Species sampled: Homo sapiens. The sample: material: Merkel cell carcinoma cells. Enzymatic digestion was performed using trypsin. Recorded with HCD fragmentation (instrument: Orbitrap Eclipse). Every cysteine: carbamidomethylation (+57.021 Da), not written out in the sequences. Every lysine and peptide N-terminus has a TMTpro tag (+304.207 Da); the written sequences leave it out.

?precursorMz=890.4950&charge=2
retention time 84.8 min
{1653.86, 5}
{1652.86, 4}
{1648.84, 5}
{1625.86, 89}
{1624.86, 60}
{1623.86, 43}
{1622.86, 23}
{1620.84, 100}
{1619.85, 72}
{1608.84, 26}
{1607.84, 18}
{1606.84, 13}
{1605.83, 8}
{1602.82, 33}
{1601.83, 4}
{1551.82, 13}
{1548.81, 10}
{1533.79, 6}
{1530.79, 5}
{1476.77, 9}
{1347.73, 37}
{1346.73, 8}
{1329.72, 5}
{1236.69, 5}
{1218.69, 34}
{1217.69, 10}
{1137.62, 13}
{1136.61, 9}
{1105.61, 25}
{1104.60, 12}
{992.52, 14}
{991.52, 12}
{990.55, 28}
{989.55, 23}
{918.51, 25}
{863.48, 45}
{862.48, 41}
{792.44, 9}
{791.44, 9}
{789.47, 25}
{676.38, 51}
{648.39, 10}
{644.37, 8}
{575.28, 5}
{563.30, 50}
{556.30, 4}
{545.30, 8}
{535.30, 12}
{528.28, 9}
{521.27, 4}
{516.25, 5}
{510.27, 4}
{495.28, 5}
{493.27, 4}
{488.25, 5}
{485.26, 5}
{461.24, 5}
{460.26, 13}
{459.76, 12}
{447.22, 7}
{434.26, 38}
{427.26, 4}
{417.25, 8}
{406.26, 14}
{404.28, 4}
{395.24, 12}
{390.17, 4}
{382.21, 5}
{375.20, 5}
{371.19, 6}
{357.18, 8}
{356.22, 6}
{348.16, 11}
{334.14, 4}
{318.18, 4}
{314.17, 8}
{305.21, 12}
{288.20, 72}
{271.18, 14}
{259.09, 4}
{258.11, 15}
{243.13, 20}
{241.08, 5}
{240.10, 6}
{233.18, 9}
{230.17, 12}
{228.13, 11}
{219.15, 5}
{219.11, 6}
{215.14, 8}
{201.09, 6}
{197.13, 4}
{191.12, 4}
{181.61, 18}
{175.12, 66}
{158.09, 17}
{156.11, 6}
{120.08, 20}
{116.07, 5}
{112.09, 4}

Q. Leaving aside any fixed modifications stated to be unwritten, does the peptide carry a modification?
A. No modifications to list.

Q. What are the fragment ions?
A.
288.20 y2
175.12 y1
676.38 b3
563.30 b2
863.48 y7 M+1
862.48 y7
434.26 b1
990.55 b6 M+1
789.47 b4
918.51 b5
989.55 b6
120.08 imm. F
158.09 y1-NH3
992.52 y8 M+1
271.18 y2-NH3
406.26 a1
991.52 y8
305.21 intact tag
1104.60 y9
535.30 a2
348.16 int(EAF)
648.39 a3
1217.69 y10
1136.61 b7
528.28 y4-NH3
791.44 y6
314.17 int(IEA)
417.25 y3
357.18 int(VQE)
644.37 y5
1346.73 y11
545.30 y4
447.22 int(EAFV)
371.19 int(QEL)
356.22 int(EII)
461.24 int(IEAF)
375.20 int(FVQ)
485.26 int(EIIE)
318.18 int(AFV)
112.09 imm. R-NH3
427.26 int(IIEA)

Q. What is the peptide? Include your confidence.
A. EEIIEAFVQELR
Match confidence: 0.99
Not ruled out: none found

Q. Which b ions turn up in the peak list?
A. b1, b2, b3, b4, b5, b6 and b7.

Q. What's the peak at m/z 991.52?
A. The ion at m/z 991.52 is y8, corresponding to the last 8 residues (EAFVQELR), charge 1+.

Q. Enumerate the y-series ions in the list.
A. y1, y2, y3, y4, y5, y6, y7, y8, y9, y10 and y11.